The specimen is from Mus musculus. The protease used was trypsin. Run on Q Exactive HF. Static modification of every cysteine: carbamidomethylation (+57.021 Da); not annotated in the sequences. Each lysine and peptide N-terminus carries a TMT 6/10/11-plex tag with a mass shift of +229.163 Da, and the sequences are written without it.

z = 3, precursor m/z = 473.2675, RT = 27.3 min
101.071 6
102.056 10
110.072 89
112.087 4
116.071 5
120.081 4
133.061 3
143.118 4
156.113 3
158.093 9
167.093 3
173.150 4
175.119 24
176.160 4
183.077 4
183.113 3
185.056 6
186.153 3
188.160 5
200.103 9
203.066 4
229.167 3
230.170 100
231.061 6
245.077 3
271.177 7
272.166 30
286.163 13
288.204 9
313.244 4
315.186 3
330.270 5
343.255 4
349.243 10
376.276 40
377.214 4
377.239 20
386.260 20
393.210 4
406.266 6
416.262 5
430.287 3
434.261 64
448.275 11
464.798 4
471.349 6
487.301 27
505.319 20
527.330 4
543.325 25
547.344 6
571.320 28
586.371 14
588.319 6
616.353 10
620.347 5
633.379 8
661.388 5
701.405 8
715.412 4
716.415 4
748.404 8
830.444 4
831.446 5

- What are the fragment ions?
  intact tag 230.170, Imm-H 110.072, b2 434.261, y1 376.276, b3 571.320, a3 543.325, b1 377.239, y2 505.319, b3^2+ 286.163, Imm-E 102.056, y3-NH3 616.353, a1 349.243, y4 748.404, y3 633.379, Imm-Q 101.071, a2 406.266, Imm-F 120.081, b5^2+ 393.210, y5-NH3 830.444

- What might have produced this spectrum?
  FGHVDQEK
ID confidence: very strong, 99%
Other contenders: none close

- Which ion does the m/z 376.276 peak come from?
  It is y1 at m/z 376.276: the last residue (K), charge 1+.